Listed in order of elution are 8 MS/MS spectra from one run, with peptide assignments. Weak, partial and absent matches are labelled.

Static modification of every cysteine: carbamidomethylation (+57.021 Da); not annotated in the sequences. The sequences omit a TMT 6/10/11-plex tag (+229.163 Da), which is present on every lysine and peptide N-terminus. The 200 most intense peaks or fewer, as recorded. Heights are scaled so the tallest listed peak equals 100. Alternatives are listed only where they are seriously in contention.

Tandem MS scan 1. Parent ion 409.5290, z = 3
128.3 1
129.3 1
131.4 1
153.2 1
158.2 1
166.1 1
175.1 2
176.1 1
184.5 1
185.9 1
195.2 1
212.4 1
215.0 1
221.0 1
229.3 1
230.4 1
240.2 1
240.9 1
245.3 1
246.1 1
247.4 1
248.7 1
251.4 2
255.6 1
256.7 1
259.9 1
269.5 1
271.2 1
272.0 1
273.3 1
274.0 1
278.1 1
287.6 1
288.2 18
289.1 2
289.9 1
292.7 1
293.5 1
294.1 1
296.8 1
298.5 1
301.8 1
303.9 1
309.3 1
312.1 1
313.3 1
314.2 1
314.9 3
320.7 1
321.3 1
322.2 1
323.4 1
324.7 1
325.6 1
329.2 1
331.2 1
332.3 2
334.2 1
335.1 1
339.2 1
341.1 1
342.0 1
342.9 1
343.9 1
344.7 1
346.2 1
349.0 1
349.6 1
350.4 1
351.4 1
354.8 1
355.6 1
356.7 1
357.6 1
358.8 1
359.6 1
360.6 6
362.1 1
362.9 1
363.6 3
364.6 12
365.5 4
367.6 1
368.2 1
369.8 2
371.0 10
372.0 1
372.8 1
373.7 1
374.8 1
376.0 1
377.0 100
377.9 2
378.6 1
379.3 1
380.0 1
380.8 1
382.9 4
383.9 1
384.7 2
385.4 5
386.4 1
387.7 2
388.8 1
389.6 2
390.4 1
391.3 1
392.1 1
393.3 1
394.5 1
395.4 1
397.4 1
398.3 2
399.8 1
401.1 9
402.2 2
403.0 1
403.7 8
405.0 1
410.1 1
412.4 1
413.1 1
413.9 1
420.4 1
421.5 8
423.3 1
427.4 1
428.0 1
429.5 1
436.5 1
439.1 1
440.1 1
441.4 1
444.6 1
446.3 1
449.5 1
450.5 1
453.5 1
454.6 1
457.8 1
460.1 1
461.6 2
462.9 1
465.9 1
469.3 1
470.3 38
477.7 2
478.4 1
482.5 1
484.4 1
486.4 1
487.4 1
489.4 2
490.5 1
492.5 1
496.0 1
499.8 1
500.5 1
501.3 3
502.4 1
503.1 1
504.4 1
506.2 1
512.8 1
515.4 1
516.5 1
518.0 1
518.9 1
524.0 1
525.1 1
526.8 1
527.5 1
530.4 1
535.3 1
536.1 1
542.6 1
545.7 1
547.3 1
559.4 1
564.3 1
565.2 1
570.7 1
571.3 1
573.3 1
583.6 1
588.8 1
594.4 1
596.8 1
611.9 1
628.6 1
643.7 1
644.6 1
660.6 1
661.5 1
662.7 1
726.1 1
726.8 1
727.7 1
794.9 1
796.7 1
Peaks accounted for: none
Putative IDs: no peptide assigned
Observed mass: 1225.565 Da

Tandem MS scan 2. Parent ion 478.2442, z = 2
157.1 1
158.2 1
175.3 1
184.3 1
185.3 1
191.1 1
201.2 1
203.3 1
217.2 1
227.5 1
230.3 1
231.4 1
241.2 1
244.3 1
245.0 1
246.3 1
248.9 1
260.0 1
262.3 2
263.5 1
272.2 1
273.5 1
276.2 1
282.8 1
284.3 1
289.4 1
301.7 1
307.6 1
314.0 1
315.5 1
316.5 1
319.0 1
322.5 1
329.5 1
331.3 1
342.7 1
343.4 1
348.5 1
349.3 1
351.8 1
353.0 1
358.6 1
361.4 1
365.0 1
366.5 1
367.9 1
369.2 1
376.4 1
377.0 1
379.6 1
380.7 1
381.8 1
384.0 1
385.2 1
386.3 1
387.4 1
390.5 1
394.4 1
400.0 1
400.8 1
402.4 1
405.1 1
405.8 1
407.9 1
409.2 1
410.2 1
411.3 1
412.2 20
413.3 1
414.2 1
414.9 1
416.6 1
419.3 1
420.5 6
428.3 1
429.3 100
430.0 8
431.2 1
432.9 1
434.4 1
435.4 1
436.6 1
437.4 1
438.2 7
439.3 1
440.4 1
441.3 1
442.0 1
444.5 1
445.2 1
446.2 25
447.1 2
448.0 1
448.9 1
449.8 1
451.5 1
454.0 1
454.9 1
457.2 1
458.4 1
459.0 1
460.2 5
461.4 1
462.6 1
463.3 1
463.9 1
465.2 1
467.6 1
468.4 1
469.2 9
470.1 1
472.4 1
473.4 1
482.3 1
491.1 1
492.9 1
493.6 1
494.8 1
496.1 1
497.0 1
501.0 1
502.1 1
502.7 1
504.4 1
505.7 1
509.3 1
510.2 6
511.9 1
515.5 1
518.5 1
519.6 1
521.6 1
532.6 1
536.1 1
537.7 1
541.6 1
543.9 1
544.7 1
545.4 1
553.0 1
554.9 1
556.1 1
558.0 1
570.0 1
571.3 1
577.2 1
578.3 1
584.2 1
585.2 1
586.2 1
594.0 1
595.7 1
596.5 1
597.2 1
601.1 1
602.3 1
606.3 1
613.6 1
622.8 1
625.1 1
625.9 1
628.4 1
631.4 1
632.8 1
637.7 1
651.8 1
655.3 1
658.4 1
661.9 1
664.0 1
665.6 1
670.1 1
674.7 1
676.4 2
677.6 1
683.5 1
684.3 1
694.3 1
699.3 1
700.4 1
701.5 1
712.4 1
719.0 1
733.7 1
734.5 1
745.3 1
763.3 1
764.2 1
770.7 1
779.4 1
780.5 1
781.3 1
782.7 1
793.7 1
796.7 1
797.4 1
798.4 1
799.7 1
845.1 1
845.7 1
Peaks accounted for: none
Putative IDs: not identified
Observed mass: 954.474 Da

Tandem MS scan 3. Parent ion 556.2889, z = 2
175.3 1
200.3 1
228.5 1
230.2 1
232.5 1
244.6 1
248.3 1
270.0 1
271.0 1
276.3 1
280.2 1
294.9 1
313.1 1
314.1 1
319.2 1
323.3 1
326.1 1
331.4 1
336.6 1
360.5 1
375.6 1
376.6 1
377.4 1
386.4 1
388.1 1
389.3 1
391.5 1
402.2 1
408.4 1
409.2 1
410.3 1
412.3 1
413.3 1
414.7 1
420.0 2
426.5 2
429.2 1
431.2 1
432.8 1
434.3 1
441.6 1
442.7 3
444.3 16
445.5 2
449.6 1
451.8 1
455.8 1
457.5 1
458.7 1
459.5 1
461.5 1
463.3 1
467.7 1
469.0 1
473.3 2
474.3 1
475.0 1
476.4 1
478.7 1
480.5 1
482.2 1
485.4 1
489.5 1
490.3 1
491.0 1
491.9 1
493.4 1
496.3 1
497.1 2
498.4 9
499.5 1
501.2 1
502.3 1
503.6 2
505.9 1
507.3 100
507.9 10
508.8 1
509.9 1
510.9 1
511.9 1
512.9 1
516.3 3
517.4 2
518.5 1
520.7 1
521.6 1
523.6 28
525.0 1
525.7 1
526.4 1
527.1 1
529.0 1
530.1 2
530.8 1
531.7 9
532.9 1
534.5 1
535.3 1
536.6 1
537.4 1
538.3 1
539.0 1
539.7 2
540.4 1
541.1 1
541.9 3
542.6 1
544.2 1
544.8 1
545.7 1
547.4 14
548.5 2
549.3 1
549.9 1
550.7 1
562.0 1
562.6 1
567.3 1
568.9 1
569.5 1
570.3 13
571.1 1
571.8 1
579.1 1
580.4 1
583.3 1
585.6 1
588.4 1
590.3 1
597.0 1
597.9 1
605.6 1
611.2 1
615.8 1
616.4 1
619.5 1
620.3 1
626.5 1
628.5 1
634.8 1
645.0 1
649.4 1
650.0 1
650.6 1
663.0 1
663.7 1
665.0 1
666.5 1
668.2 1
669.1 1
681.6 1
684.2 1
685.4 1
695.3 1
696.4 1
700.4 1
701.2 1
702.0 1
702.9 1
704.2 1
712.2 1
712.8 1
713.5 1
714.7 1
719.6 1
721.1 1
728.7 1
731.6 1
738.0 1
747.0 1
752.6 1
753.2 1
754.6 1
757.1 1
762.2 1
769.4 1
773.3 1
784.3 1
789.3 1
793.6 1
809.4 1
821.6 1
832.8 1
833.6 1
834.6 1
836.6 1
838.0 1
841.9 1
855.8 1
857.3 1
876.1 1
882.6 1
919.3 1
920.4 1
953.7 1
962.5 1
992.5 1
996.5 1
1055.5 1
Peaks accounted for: none
Putative IDs: unidentified
Observed mass: 1110.563 Da

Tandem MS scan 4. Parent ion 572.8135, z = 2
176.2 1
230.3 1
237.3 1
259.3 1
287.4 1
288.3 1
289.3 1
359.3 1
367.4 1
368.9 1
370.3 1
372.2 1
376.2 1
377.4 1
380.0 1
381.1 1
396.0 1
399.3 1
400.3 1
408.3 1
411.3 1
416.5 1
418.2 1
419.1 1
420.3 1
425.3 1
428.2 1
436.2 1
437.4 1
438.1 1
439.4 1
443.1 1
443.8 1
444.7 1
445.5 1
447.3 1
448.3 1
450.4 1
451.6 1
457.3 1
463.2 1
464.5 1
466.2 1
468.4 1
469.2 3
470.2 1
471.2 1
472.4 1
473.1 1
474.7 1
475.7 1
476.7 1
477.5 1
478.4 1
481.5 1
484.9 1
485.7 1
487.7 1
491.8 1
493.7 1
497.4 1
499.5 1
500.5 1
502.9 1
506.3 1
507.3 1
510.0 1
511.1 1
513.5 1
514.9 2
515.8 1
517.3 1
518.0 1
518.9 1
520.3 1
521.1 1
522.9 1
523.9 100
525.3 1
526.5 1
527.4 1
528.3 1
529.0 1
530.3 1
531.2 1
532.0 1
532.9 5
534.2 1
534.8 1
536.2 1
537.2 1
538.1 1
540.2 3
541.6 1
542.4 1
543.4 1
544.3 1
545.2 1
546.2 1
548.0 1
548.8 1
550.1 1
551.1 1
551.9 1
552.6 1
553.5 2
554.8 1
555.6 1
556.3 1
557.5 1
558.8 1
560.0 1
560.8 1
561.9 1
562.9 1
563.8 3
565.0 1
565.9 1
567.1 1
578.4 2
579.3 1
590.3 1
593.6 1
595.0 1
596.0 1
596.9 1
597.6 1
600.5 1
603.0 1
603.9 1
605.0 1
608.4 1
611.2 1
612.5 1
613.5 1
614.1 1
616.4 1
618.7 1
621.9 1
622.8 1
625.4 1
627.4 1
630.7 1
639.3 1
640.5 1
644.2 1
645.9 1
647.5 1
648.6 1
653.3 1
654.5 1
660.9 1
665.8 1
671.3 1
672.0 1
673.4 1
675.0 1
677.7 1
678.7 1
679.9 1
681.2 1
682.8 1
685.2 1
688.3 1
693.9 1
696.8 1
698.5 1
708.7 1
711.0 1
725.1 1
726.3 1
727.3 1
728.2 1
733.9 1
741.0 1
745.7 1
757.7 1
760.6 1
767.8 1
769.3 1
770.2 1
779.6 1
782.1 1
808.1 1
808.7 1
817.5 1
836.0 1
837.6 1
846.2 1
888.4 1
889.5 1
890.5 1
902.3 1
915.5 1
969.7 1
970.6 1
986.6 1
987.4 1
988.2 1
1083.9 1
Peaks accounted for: none
Putative IDs: no reliable match
Observed mass: 1143.612 Da

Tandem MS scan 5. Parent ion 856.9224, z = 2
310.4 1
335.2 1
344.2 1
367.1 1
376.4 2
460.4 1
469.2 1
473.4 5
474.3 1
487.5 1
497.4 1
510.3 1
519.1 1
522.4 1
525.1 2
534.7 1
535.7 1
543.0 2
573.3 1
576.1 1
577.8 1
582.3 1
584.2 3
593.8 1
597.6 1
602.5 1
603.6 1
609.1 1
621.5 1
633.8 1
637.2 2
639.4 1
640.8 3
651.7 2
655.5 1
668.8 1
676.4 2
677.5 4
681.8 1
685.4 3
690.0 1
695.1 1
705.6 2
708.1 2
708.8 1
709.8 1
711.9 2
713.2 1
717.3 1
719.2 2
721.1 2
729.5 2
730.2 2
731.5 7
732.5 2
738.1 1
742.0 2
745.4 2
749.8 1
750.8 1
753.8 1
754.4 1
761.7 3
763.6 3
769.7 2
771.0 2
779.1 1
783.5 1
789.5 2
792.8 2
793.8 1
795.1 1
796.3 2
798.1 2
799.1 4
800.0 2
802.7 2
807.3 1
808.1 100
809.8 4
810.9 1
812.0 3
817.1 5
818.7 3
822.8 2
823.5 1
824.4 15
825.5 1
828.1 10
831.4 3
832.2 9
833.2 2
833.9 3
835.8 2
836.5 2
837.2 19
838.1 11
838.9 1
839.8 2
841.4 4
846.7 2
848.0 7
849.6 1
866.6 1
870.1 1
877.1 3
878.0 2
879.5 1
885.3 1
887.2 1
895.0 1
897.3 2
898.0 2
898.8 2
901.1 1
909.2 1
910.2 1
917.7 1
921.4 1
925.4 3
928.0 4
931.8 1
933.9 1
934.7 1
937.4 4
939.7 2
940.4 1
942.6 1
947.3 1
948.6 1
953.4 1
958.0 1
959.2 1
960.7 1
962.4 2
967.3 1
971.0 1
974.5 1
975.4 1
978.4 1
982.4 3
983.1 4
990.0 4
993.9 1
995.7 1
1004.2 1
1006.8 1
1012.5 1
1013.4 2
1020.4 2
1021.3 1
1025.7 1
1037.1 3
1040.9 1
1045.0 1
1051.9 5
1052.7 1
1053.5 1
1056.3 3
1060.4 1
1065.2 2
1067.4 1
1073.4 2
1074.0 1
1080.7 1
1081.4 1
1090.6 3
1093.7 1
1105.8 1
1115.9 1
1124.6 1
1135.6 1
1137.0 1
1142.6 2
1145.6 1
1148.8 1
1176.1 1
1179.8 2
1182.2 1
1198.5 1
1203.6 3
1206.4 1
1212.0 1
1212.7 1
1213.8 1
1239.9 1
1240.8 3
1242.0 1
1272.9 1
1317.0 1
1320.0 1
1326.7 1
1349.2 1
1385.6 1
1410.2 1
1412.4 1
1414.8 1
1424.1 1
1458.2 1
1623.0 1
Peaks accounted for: none
Putative IDs: unknown
Observed mass: 1711.830 Da

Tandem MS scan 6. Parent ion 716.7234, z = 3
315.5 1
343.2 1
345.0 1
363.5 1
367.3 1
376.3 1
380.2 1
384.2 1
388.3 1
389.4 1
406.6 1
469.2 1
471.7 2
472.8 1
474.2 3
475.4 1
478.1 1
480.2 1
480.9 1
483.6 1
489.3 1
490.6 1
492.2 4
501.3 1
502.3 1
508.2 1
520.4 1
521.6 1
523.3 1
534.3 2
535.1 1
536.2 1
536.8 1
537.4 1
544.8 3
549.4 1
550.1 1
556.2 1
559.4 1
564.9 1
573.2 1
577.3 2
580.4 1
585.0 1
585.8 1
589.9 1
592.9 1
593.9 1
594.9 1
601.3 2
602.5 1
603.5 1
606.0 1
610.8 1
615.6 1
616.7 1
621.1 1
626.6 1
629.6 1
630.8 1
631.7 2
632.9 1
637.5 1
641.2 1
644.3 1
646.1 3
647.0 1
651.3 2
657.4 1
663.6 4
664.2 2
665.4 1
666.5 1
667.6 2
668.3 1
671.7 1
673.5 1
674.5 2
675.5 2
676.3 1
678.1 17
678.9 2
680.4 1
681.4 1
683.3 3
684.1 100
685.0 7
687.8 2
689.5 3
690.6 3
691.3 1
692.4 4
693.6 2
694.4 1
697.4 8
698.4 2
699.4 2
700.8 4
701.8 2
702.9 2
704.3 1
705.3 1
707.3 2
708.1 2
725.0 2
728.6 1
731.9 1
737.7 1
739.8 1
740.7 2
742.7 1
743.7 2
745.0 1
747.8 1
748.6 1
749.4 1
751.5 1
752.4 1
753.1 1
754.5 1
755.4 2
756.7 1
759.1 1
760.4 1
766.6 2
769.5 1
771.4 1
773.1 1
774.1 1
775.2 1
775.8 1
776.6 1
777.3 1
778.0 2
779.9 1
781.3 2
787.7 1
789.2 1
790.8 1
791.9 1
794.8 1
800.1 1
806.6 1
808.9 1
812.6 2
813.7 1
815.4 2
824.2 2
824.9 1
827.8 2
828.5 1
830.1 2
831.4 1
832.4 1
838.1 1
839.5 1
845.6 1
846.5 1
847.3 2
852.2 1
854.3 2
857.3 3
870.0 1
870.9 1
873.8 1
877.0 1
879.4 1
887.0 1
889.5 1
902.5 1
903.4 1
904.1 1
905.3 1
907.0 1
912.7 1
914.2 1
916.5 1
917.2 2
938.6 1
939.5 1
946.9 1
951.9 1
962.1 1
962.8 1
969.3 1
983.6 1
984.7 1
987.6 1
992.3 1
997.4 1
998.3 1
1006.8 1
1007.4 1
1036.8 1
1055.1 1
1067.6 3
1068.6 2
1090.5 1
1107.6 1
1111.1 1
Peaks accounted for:
1067.6  y10
577.3  b3
815.4  b12-H2O++
684.1  prec-H3PO4+++
1068.6  y10 isotope
Putative IDs: {"LPHIS(ph)SHPLLQDLAAAR": "15%", "LPHISS(ph)HPLLQDLAAAR": "15%"}
Same sequence; the site is what is uncertain.
Observed mass: 2147.148 Da

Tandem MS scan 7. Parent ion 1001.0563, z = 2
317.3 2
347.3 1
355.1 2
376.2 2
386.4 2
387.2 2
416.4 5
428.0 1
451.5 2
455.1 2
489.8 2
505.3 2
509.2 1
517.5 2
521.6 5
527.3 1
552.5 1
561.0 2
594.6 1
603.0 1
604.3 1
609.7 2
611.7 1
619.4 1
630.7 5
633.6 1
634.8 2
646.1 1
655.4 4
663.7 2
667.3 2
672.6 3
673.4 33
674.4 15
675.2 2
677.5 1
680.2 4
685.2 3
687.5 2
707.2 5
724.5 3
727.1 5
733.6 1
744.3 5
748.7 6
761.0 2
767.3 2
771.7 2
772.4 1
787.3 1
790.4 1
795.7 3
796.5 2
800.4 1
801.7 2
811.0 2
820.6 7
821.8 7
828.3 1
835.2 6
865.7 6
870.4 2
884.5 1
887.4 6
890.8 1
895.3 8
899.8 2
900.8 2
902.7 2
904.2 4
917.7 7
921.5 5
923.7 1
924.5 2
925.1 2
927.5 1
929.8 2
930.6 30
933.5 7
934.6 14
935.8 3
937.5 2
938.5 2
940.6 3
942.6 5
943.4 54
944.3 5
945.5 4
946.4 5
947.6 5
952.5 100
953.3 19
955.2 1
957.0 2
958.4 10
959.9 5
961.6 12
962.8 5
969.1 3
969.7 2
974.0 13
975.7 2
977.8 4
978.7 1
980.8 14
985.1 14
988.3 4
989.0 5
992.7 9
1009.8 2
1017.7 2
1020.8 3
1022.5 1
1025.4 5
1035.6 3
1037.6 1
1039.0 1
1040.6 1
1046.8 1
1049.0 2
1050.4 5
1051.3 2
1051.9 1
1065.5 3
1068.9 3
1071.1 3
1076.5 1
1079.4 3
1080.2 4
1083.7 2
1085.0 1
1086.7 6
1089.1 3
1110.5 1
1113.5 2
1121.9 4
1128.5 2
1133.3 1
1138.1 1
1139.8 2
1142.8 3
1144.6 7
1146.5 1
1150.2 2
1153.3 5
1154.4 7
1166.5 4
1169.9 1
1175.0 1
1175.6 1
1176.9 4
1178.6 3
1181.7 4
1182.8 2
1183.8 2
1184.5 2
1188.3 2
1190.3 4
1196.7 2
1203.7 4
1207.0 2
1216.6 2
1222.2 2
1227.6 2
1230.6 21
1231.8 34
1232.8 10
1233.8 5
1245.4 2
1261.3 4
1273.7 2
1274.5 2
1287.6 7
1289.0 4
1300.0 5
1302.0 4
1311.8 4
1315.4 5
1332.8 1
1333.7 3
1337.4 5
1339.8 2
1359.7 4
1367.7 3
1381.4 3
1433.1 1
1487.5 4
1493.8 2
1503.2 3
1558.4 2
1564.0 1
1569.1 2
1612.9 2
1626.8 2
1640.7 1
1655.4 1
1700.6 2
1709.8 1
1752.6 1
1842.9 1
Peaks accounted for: none
Putative IDs: no confident match
Observed mass: 2000.098 Da

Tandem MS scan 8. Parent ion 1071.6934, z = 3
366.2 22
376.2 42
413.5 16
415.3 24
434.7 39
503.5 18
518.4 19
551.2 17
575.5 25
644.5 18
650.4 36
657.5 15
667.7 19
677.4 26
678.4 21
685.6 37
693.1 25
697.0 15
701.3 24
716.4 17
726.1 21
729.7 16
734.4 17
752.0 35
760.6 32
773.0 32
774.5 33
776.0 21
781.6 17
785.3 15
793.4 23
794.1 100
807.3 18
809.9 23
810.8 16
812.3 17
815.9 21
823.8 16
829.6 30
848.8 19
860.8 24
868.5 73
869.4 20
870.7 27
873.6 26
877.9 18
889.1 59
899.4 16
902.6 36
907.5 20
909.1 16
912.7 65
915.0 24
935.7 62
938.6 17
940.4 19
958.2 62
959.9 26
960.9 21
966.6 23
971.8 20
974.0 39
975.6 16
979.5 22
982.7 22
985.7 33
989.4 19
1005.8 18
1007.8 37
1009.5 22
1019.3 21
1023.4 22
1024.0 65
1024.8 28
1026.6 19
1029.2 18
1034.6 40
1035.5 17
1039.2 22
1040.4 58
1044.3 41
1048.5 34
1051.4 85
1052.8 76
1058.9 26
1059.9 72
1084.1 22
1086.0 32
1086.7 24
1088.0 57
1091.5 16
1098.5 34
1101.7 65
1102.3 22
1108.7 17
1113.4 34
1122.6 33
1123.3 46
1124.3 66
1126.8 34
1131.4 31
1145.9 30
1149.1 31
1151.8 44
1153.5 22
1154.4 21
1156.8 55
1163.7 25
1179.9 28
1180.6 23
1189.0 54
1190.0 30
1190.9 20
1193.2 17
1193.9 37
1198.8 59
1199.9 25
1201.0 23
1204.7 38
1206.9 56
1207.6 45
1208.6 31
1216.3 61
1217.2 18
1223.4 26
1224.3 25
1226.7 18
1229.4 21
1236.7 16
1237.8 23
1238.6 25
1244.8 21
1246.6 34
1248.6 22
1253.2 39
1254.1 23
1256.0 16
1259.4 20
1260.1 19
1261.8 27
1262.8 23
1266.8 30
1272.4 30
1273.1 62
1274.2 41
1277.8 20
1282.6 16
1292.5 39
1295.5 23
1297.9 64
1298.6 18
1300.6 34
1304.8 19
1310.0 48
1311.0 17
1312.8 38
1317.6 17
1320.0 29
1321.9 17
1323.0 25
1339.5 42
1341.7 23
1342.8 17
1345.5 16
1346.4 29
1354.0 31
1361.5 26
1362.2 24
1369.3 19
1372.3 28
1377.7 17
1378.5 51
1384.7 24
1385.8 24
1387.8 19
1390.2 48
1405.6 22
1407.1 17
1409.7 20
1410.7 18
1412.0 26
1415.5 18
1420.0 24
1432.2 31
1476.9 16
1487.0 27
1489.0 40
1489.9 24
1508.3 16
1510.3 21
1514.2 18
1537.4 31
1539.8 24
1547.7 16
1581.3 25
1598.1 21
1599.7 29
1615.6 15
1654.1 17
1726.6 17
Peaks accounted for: none
Putative IDs: no confident match
Observed mass: 3212.058 Da

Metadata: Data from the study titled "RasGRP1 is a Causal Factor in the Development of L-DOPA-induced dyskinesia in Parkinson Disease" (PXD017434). The material is from Mus musculus. Striatum lysed in RIPA, acetone precipitated, reduced/alkylated, trypsin digested, TMT labelled and pooled; phosphopeptides enriched with Fe-NTA; nanoLC on PepMap C18 (240 min gradient), Orbitrap Fusion SPS-MS3. Sample details: material: striatum; treatment: L-DOPA; extract: phosphopeptide enrichment (Fe-NTA). Digested with trypsin. Spectra were recorded on Orbitrap Fusion using CID fragmentation. Fragments were measured at unit resolution, so match them within 0.5 m/z.